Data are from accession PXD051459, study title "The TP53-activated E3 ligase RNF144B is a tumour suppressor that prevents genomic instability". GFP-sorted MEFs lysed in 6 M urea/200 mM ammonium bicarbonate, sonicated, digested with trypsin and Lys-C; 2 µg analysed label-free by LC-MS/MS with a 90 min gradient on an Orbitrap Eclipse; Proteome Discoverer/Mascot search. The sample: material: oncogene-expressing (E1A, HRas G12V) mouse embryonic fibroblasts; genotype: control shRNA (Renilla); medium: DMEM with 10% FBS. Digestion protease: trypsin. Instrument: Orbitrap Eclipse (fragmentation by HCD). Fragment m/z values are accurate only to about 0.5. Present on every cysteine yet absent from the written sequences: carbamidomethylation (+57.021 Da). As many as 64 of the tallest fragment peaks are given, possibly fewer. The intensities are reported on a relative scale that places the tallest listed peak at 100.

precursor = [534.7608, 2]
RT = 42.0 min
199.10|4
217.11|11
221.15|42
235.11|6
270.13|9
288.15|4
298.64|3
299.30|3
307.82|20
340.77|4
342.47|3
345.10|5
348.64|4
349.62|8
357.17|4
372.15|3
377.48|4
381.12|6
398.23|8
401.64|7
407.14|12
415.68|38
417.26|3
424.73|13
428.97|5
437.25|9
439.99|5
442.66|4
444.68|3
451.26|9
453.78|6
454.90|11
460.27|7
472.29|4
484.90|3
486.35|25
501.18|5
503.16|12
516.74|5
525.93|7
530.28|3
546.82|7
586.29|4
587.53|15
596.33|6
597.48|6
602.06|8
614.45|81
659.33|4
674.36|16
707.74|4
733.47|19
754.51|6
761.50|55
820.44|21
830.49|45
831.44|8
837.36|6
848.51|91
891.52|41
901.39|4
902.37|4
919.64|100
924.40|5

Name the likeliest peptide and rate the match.
RISEQFSAM
Confidence: confident, 99%

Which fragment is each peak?
y2	221.15
b2	270.13
b5²⁺	307.82
b7²⁺	424.73
y4-H2O	437.25
b4	486.35
b5-H2O	596.33
b5	614.45
a6	733.47
b6	761.50
b7-H2O	830.49
b7	848.51
b8	919.64

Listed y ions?
y2.

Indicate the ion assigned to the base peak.
The ion b8 accounts for m/z 919.64: the first 8 residues (RISEQFSA), charge 1+.

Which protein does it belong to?
Tubulin beta-6 chain (Tubb6, Q922F4), residues 380 to 388.